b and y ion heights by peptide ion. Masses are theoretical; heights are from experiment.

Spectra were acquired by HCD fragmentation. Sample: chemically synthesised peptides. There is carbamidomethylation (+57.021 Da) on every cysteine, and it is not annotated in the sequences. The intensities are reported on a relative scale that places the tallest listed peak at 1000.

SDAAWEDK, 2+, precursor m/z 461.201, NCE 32
147.113: 296 <y1+>; 203.066: 1000 <b2+>; 262.140: 639 <y2+>; 274.103: 435 <b3+>;
345.140: 37 <b4+>; 391.182: 346 <y3+>; 577.262: 769 <y4+>; 648.299: 596 <y5+>;
719.336: 747 <y6+>; 834.363: 170 <y7+>

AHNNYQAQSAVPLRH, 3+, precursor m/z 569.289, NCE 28
156.077: 47 <y1+>; 209.103: 114 <b2+>; 261.661: 260 <y4++>; 300.630: 35 <b5++>;
311.195: 58 <y5++>; 312.178: 16 <y2+>; 323.146: 20 <b3+>; 346.714: 9 <y6++>;
364.659: 122 <b6++>; 390.230: 37 <y7++>; 400.178: 144 <b7++>; 425.262: 25 <y3+>;
437.189: 50 <b4+>; 454.259: 26 <y8++>; 464.207: 83 <b8++>; 489.778: 27 <y9++>;
507.723: 150 <b9++>; 522.315: 1000 <y4+>; 543.242: 37 <b10++>; 553.807: 5 <y10++>;
592.776: 13 <b11++>; 600.253: 85 <b5+>; 621.383: 172 <y5+>; 635.339: 7 <y11++>;
692.420: 123 <y6+>; 728.311: 141 <b6+>; 749.381: 40 <y13++>; 775.895: 15 <b14++>;
779.452: 231 <y7+>; 799.348: 109 <b7+>; 907.511: 48 <y8+>; 927.407: 31 <b8+>;
978.548: 28 <y9+>; 1014.439: 13 <b9+>; 1085.476: 56 <b10+>; 1106.607: 3 <y10+>;
1184.544: 22 <b11+>

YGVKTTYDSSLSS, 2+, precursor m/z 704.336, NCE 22
106.050: 39 <y1+>; 193.082: 916 <y2+>; 221.092: 63 <b2+>; 306.166: 147 <y3+>;
320.160: 62 <b3+>; 393.198: 45 <y4+>; 448.255: 34 <b4+>; 464.724: 64 <b8++>;
480.230: 41 <y5+>; 508.240: 73 <b9++>; 549.303: 49 <b5+>; 551.756: 303 <b10++>;
594.293: 297 <y11++>; 595.257: 62 <y6+>; 608.298: 318 <b11++>; 622.804: 7 <y12++>;
650.351: 78 <b6+>; 651.814: 1000 <b12++>; 758.320: 35 <y7+>; 813.414: 97 <b7+>;
859.368: 17 <y8+>; 928.441: 119 <b8+>; 960.416: 13 <y9+>; 1015.473: 133 <b9+>;
1088.511: 43 <y10+>; 1102.505: 515 <b10+>; 1187.579: 24 <y11+>; 1215.589: 512 <b11+>;
1244.600: 10 <y12+>; 1302.621: 6 <b12+>

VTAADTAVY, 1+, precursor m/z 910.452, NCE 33
182.081: 75 <y1+>; 201.123: 613 <b2+>; 272.160: 1000 <b3+>; 281.150: 237 <y2+>;
343.198: 572 <b4+>; 352.187: 21 <y3+>; 453.234: 17 <y4+>; 458.225: 927 <b5+>;
559.272: 547 <b6+>; 568.261: 96 <y5+>; 630.309: 775 <b7+>; 729.378: 73 <b8+>

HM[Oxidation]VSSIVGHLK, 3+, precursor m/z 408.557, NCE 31
147.113: 72 <y1+>; 199.132: 32 <y3++>; 227.642: 33 <y4++>; 236.105: 51 <b4++>;
260.197: 226 <y2+>; 277.176: 141 <y5++>; 285.102: 394 <b2+>; 333.719: 14 <y6++>;
336.163: 10 <b6++>; 384.170: 276 <b3+>; 397.256: 164 <y3+>; 454.277: 862 <y4+>;
471.202: 127 <b4+>; 553.346: 1000 <y5+>; 558.234: 504 <b5+>; 666.430: 96 <y6+>;
671.318: 137 <b6+>; 753.462: 60 <y7+>; 770.387: 6 <b7+>; 827.408: 19 <b8+>;
840.494: 21 <y8+>

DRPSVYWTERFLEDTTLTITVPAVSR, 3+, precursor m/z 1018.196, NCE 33
175.119: 305 <y1+>; 272.135: 281 <b2+>; 529.309: 261 <y5+>; 645.815: 97 <b10++>;
719.349: 102 <b11++>; 729.425: 171 <y7+>; 840.412: 274 <b13++>; 842.509: 107 <y8+>;
897.926: 1000 <b14++>; 904.431: 86 <b7+>; 943.557: 206 <y9+>; 960.033: 109 <y17++>;
1056.641: 77 <y10+>; 1157.689: 71 <y11+>; 1213.105: 80 <b20++>; 1258.737: 385 <y12+>;
1373.763: 107 <y13+>

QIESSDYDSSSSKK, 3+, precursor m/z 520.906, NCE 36
147.113: 141 <y1+>; 242.150: 79 <b2+>; 268.656: 58 <y5++>; 275.208: 166 <y2+>;
312.172: 90 <y6++>; 362.240: 187 <y3+>; 369.685: 83 <y7++>; 371.193: 21 <b3+>;
449.272: 322 <y4+>; 451.217: 177 <y8++>; 458.225: 15 <b4+>; 508.730: 115 <y9++>;
536.304: 448 <y5+>; 552.246: 179 <y10++>; 595.762: 136 <y11++>; 623.336: 932 <y6+>;
660.284: 129 <b6+>; 738.363: 1000 <y7+>; 901.426: 356 <y8+>; 1016.453: 165 <y9+>;
1103.485: 109 <y10+>; 1190.517: 54 <y11+>

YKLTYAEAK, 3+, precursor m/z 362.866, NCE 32
147.113: 560 <y1+>; 209.618: 27 <y4++>; 218.150: 1000 <y2+>; 292.166: 151 <b2+>;
335.184: 23 <b5++>; 347.193: 181 <y3+>; 405.250: 117 <b3+>; 418.230: 641 <y4+>;
462.263: 23 <y8++>; 506.297: 106 <b4+>; 581.293: 151 <y5+>; 669.361: 24 <b5+>;
682.341: 73 <y6+>; 795.425: 20 <y7+>

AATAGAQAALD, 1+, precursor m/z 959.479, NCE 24
143.081: 1 <b2+>; 244.129: 10 <b3+>; 247.129: 7 <y2+>; 315.166: 30 <b4+>;
318.166: 9 <y3+>; 372.188: 48 <b5+>; 389.203: 17 <y4+>; 443.225: 155 <b6+>;
517.262: 252 <y5+>; 571.283: 474 <b7+>; 588.299: 54 <y6+>; 642.321: 770 <b8+>;
645.320: 90 <y7+>; 713.358: 1000 <b9+>; 716.357: 93 <y8+>; 817.405: 96 <y9+>;
826.442: 726 <b10+>; 888.442: 5 <y10+>

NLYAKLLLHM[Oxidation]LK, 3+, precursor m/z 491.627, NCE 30
147.113: 171 <y1+>; 228.134: 266 <b2+>; 260.197: 80 <y2+>; 272.649: 57 <y4++>;
329.191: 26 <y5++>; 385.733: 26 <y6++>; 391.198: 88 <b3+>; 407.232: 140 <y3+>;
442.275: 74 <y7++>; 506.323: 248 <y8++>; 541.841: 321 <y9++>; 544.291: 367 <y4+>;
623.373: 1000 <y10++>; 657.375: 320 <y5+>; 679.915: 138 <y11++>; 703.414: 28 <b6+>;
770.459: 281 <y6+>; 816.498: 24 <b7+>; 883.543: 210 <y7+>; 1011.638: 25 <y8+>

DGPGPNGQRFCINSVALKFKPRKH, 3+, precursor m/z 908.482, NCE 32
156.077: 719 <y1+>; 173.056: 44 <b2+>; 270.108: 44 <b3+>; 327.130: 56 <b4+>;
470.796: 150 <y7++>; 527.338: 138 <y8++>; 537.326: 504 <y4+>; 562.856: 154 <y9++>;
593.757: 87 <b11++>; 665.421: 276 <y5+>; 707.320: 85 <b13++>; 712.928: 55 <y12++>;
750.836: 182 <b14++>; 800.370: 81 <b15++>; 812.489: 1000 <y6+>; 835.889: 83 <b16++>;
940.584: 437 <y7+>; 1030.013: 143 <b19++>; 1053.668: 274 <y8+>; 1124.705: 333 <y9+>;
1186.506: 68 <b11+>; 1199.158: 66 <y20++>; 1227.669: 98 <y21++>

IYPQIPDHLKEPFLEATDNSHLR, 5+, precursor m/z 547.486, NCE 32
175.119: 465 <y1+>; 277.155: 649 <b2+>; 288.203: 353 <y2+>; 313.672: 322 <y5++>;
371.186: 218 <y6++>; 421.709: 517 <y7++>; 425.262: 314 <y3+>; 457.228: 502 <y8++>;
467.237: 217 <y12+++>; 482.748: 98 <b8++>; 502.266: 239 <b4+>; 512.294: 435 <y4+>;
521.749: 385 <y9++>; 539.290: 308 <b9++>; 578.291: 287 <y10++>; 626.337: 851 <y5+>;
636.331: 156 <y16+++>; 700.352: 401 <y12++>; 707.024: 218 <y18+++>; 741.364: 955 <y6+>;
741.376: 955 <b19+++>; 764.873: 160 <y13++>; 828.921: 204 <y14++>; 842.411: 1000 <y7+>;
913.449: 958 <y8+>; 964.489: 200 <b8+>; 1042.491: 687 <y9+>; 1077.573: 232 <b9+>;
1155.575: 218 <y10+>

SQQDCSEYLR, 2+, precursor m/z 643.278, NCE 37
175.119: 681 <y1+>; 216.098: 936 <b2+>; 288.203: 287 <y2+>; 344.156: 67 <b3+>;
414.189: 20 <y6++>; 451.266: 640 <y3+>; 459.183: 28 <b4+>; 580.309: 316 <y4+>;
667.341: 648 <y5+>; 827.372: 1000 <y6+>; 942.399: 876 <y7+>; 1070.457: 910 <y8+>